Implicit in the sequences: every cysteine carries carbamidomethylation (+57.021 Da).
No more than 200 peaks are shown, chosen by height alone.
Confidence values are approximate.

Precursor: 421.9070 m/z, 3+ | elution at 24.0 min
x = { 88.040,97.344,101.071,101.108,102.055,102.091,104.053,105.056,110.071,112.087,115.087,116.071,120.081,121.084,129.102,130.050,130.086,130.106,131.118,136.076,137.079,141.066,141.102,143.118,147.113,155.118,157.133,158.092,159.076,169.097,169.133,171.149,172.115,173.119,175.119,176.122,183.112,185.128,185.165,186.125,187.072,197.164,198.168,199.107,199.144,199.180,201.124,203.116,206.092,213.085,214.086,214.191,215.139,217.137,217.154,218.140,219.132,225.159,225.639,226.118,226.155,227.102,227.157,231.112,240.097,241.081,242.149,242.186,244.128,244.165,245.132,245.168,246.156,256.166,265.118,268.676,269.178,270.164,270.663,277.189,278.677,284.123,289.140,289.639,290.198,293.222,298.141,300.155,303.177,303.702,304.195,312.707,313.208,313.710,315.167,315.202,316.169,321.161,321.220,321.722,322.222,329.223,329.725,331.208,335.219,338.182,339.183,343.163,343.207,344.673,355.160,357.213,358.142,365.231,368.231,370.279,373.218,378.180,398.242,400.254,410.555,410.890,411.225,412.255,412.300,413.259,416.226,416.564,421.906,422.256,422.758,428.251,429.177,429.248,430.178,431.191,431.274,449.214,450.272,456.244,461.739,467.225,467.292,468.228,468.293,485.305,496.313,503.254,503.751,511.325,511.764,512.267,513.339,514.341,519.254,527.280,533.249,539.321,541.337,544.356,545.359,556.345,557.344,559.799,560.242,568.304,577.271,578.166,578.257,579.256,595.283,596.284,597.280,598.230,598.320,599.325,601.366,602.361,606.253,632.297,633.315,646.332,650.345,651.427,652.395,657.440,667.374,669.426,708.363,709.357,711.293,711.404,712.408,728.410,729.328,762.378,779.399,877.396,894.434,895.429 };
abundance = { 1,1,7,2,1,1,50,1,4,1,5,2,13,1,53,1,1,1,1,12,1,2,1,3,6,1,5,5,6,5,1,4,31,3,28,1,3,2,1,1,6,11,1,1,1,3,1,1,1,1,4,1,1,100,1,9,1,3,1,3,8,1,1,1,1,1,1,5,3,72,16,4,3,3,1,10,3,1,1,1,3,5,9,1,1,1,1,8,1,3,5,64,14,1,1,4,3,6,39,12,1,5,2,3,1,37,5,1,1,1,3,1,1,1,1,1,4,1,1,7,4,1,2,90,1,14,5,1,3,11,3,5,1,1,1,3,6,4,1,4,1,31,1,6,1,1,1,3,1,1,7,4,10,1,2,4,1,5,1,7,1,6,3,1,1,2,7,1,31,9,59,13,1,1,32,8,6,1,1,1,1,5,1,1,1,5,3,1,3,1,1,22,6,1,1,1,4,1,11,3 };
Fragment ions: 88.040 D immonium, 101.071 Q immonium, 101.108 a1+, 102.055 E immonium, 112.087 R-NH3 immonium, 136.076 Y immonium, 137.079 Y immonium isotope, 158.092 y1-NH3+, 175.119 y1+, 176.122 y1+ isotope, 214.191 a2+, 225.159 b2-NH3+, 242.186 b2+, 270.164 b5-NH3++, 278.677 b5++, 289.140 y4-H2O++, 289.639 y4-H2O++ isotope, 298.141 y4++, 300.155 internal DAI, 315.167 internal KDA, 321.161 y2-NH3+, 335.219 b6++, 338.182 y2+, 339.183 y2+ isotope, 357.213 internal IKD, 370.279 b3+, 416.226 p-NH3+++, 416.564 p-NH3+++ isotope, 421.906 p+++, 428.251 internal IKDA, 449.214 y3-H2O+, 467.225 y3+, 467.292 b4-H2O+, 468.228 y3+ isotope, 485.305 b4+, 503.254 y8-NH3++, 503.751 y8-NH3++ isotope, 511.764 y8++, 512.267 y8++ isotope, 539.321 b5-NH3+, 556.345 b5+, 557.344 b5+ isotope, 559.799 y9-NH3++, 568.304 y9++, 577.271 y4-H2O+, 578.257 y4-NH3+, 579.256 y4-NH3+ isotope, 595.283 y4+, 596.284 y4+ isotope, 651.427 b6-H2O+, 652.395 b6-NH3+, 669.426 b6+, 708.363 y5+, 762.378 y6-NH3+, 779.399 y6+, 877.396 y7-NH3+, 894.434 y7+
Matches: {"KIKDAIQEYR": 0.99}
Elemental formula: C56H94N16O17
Calculated mass: 1262.6983 Da
Share of listed intensity explained: 28%
Backbone bonds with an ion: 9 of 9
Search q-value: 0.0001
Observed mass: 1262.699 Da
Stretches of unproven order: none

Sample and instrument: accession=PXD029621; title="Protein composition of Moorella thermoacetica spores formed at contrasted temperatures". The sample material stems from Moorella thermoacetica ATCC 39073. Experimental condition: strain: ATCC 39073; material: spores; treatment: sporulation at 55 °C; medium: meat liver agar; extract: total spore protein extract. The digesting enzyme was trypsin. Spectra from Exactive Plus, fragmentation method HCD.